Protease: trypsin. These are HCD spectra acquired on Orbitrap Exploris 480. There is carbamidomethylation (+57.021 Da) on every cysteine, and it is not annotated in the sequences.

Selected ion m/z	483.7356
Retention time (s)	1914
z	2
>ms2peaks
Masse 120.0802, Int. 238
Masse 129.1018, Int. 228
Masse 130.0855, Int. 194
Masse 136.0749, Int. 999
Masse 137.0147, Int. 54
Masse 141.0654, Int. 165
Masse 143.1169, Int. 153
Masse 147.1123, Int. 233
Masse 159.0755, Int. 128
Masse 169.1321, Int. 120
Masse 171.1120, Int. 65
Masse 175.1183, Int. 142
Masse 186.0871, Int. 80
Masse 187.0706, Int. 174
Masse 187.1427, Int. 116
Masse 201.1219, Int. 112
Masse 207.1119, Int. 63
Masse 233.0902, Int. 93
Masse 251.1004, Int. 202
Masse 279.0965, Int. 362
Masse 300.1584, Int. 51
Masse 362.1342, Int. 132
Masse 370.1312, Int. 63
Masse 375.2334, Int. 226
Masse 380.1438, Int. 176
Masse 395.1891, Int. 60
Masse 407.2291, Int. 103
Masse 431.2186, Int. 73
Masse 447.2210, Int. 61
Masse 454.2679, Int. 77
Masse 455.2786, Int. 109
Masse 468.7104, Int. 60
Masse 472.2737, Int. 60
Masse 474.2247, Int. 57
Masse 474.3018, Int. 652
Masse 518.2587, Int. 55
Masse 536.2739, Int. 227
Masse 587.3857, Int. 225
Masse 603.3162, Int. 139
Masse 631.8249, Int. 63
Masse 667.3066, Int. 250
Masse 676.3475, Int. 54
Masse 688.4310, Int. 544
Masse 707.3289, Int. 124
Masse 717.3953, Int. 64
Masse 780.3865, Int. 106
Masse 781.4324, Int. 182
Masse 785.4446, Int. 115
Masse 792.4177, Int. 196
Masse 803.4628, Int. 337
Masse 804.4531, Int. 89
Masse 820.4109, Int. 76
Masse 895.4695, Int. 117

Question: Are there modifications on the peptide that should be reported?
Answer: Yes, this peptide has oxidation on M7.

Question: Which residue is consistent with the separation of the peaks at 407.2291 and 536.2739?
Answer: The spacing of 129.0448 matches glutamate (E), whose residue mass is 129.0426.

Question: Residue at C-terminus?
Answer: Lysine, symbol K.

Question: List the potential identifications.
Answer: ADLMELM[Oxidation]K
ID confidence: 99%

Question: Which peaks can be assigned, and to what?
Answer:
129.1018	y1-H2O
130.0855	y1-NH3
147.1123	y1
159.0755	a2
187.0706	b2
300.1584	b3
407.2291	y3
472.2737	y4-CH4SO
518.2587	y4-H2O
536.2739	y4
603.3162	y5-CH4SO
667.3066	y5
780.3865	y6

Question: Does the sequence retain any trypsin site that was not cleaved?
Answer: No missed cleavages.

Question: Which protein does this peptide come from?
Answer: UDP-Glucose Glycoprotein glucosylTransferase (uggt-1, Q9GPA0), residues 1311 to 1318.

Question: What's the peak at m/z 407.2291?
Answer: Peak at m/z 407.2291, assigned y3: the last 3 residues (LMK), charge 1+.